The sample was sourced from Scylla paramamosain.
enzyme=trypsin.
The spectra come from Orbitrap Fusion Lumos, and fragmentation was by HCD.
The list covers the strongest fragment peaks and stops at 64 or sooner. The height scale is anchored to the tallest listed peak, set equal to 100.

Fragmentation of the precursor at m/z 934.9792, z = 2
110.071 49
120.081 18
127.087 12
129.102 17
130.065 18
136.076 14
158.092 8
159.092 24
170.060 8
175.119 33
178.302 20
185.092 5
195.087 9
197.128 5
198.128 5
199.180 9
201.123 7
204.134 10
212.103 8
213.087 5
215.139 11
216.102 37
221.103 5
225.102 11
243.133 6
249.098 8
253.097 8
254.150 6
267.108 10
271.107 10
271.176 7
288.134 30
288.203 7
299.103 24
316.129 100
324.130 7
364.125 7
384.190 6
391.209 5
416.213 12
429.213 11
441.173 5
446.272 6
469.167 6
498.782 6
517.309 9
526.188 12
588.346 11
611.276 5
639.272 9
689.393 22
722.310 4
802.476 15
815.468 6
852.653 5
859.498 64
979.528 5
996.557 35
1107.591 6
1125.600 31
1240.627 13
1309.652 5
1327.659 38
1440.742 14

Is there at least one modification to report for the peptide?
Modifications to report: none.

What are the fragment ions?
175.119  y(1)
288.203  y(2)
446.272  y(4)
517.309  y(5)
588.346  y(6)
689.393  y(7)
802.476  y(8)
859.498  y(9)
996.557  y(10)
498.782  y(10)^2+
1125.600  y(11)
1240.627  y(12)
1327.659  y(13)
1440.742  y(14)
316.129  b(2)
429.213  b(3)
158.092  y(1)-NH3
271.176  y(2)-NH3
979.528  y(10)-NH3
1107.591  y(11)-H2O
1309.652  y(13)-H2O
288.134  a(2)
195.087  internal-HG
197.128  internal-LT-H2O
201.123  internal-IS
215.139  internal-LT
243.133  internal-EI
249.098  internal-EH-H2O
267.108  internal-EH
324.130  internal-EHG
469.167  internal-SDEH
110.071  imm H
159.092  imm W

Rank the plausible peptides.
WEIISDEHGLTAAGTLR (prob. 99%)

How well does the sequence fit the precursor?
The calculated m/z is 934.9787, so the error is +0.5 ppm.

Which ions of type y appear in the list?
y1, y2, y4, y5, y6, y7, y8, y9, y10, y11, y12, y13 and y14.

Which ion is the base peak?
You are looking at b(2) at m/z 316.129, which corresponds to the first 2 residues (WE), charge 1+.